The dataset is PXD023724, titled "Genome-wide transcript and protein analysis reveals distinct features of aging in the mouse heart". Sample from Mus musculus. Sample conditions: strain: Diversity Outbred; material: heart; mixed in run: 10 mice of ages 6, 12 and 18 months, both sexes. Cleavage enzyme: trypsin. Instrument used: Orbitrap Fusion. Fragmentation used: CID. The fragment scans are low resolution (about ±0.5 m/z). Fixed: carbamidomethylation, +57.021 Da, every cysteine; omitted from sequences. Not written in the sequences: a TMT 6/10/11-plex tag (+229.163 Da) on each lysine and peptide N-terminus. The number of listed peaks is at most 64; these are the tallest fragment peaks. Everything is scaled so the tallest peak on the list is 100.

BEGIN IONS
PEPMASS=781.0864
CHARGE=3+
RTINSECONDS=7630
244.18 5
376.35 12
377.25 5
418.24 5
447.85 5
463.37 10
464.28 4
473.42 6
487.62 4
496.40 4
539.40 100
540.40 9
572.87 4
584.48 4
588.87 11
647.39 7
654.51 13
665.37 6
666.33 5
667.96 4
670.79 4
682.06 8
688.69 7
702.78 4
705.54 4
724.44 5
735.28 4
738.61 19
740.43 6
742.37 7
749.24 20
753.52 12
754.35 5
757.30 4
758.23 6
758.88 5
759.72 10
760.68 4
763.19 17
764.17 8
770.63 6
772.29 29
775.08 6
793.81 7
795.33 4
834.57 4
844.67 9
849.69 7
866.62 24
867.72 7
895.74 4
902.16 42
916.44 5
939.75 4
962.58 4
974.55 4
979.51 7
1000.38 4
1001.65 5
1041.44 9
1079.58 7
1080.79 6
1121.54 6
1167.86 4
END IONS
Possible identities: {"TRYEDANPWLLVDPVAPR": "99%"}
Molecular formula: C104[13C]4H166N27[15N]O30; Theoretical neutral mass: 2340.2429 Da; Matched intensity: 45%; Bond coverage: 8 of 17; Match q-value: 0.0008; Source protein: Multiple inositol polyphosphate phosphatase 1 (Minpp1, Q9Z2L6); Position in protein: 51-68; Species: Mus musculus
Peak annotations: 447.85 [b5++]; 539.40 [y5]; 588.87 [b8++]; 654.51 [y6]; 682.06 [b9++]; 724.44 [y13++]; 738.61 [b10++]; 753.52 [y7]; 754.35 [y7 isotope]; 844.67 [b12++]; 866.62 [y8]; 867.72 [y8 isotope]; 902.16 [b13++]; 1079.58 [b7]